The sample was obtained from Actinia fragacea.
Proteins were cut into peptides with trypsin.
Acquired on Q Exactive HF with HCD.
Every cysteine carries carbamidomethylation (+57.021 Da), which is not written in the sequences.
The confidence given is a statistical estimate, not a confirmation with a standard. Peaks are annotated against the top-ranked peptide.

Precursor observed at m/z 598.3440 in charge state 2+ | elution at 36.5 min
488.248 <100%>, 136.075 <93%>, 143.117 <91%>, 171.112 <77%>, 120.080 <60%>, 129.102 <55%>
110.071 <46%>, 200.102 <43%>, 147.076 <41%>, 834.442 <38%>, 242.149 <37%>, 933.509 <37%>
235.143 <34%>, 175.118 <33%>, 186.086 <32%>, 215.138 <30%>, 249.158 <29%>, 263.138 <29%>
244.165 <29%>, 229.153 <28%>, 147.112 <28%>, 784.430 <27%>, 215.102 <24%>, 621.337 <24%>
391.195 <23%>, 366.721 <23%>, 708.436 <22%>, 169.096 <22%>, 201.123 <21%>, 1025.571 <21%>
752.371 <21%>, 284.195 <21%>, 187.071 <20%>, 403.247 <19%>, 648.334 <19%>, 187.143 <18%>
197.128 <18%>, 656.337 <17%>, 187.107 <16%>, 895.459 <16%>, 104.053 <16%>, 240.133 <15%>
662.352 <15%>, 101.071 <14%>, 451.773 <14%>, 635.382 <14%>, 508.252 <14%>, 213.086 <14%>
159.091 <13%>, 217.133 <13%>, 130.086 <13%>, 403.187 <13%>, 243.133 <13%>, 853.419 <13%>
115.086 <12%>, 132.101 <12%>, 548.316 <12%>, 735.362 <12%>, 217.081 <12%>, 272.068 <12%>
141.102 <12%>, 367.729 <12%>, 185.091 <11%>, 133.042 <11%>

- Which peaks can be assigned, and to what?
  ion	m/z
y2	147.076
y4	391.195
y5	488.248
y7	656.337
y8	784.430
y10	1025.571
b2	171.112
b3	284.195
b7	708.436
b8++	403.247
b9++	451.773
y9-NH3	895.459
a2	143.117
immonium Q	101.071
immonium F	120.080

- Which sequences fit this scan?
  - AVIQKPAPPFAG	99%

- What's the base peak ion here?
  The ion y5 accounts for m/z 488.248: the last 5 residues (PPFAG), charge 1+.

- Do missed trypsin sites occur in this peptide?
  No missed cleavages.

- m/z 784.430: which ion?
  The peak at m/z 784.430 comes from y8, that is, the last 8 residues (KPAPPFAG), charge 1+.